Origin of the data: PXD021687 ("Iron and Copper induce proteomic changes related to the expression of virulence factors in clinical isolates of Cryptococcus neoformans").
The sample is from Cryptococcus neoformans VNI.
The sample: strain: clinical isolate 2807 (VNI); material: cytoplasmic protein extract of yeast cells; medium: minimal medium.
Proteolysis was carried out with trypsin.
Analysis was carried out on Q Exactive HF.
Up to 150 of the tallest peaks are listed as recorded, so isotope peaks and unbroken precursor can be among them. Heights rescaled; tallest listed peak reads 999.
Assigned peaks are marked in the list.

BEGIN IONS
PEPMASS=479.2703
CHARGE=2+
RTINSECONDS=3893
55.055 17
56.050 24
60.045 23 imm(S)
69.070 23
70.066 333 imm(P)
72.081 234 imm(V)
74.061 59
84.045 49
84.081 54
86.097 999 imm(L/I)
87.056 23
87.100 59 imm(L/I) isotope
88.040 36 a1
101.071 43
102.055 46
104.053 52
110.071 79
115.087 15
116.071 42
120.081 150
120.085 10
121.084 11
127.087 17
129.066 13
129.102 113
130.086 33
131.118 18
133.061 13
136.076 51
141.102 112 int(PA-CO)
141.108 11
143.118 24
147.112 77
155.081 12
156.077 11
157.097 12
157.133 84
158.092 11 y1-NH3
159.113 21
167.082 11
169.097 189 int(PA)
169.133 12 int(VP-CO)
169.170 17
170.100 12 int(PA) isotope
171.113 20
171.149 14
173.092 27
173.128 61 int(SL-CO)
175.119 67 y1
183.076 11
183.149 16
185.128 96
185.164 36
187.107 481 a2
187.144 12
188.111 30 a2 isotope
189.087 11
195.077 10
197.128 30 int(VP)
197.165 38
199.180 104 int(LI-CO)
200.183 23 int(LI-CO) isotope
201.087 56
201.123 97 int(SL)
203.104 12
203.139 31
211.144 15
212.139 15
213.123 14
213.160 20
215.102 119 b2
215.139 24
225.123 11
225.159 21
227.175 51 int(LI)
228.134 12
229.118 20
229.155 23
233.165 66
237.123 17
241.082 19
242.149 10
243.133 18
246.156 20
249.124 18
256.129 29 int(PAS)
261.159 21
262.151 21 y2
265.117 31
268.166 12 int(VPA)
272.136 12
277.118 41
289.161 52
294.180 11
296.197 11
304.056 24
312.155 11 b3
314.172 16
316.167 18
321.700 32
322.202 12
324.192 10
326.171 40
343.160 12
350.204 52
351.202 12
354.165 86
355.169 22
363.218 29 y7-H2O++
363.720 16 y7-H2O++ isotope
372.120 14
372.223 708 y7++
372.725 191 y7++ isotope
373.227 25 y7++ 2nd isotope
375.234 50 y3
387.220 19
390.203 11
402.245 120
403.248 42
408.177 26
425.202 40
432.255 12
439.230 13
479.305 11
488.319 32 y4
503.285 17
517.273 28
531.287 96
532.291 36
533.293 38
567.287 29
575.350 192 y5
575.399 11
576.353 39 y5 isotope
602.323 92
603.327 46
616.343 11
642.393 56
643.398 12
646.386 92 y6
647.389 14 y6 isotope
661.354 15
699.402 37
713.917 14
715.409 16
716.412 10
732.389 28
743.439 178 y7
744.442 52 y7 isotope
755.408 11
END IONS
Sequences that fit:
* DVPASLISR | confident
Error: -3.2 ppm
Backbone bonds with an ion: 7 of 8
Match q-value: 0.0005
Measured neutral mass: 956.526 Da
Residues whose order the peaks leave open: D1-V2